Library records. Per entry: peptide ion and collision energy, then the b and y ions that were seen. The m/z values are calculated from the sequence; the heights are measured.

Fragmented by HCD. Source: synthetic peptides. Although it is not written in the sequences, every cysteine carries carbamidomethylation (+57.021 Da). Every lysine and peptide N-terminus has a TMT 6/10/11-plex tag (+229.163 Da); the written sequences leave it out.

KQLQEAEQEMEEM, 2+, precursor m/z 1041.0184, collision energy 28
{150.058, 3} <y(1)>
{279.101, 3} <y(2)>
{408.144, 2} <y(3)>
{539.184, 3} <y(4)>
{578.858, 9} <b(6) 2+>
{587.428, 6} <b(1)>
{643.379, 21} <b(7) 2+>
{668.227, 2} <y(5)>
{707.409, 32} <b(8) 2+>
{715.487, 4} <b(2)>
{771.930, 100} <b(9) 2+>
{796.285, 3} <y(6)>
{828.571, 4} <b(3)>
{837.450, 53} <b(10) 2+>
{901.972, 90} <b(11) 2+>
{956.629, 6} <b(4)>
{966.493, 88} <b(12) 2+>
{1085.672, 8} <b(5)>
{1156.709, 7} <b(6)>
{1285.752, 10} <b(7)>
{1413.810, 5} <b(8)>
{1542.853, 3} <b(9)>
{1673.893, 1} <b(10)>

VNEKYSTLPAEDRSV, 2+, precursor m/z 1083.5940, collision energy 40
{205.118, 6} <y(2)>
{329.239, 40} <b(1)>
{361.219, 100} <y(3)>
{443.282, 29} <b(2)>
{476.246, 46} <y(4)>
{572.324, 30} <b(3)>
{640.866, 30} <b(7) 2+>
{697.408, 25} <b(8) 2+>
{773.379, 47} <y(7)>
{797.936, 8} <y(12) 2+>
{886.463, 16} <y(8)>
{903.488, 6} <b(12) 2+>
{929.582, 27} <b(4)>
{987.511, 19} <y(9)>
{1074.543, 17} <y(10)>
{1092.645, 16} <b(5)>
{1179.677, 11} <b(6)>
{1280.725, 13} <b(7)>
{1393.809, 9} <b(8)>
{1594.864, 6} <y(12)>

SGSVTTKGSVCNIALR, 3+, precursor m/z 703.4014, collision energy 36
{175.119, 100} <y(1)>
{288.203, 11} <y(2)>
{317.202, 20} <b(1)>
{359.240, 14} <y(3)>
{374.224, 14} <b(2)>
{461.256, 52} <b(3)>
{472.324, 10} <y(4)>
{560.324, 49} <b(4)>
{586.367, 9} <y(5)>
{588.853, 17} <b(8) 2+>
{632.369, 45} <b(9) 2+>
{661.372, 20} <b(5)>
{673.892, 6} <y(10) 2+>
{681.903, 25} <b(10) 2+>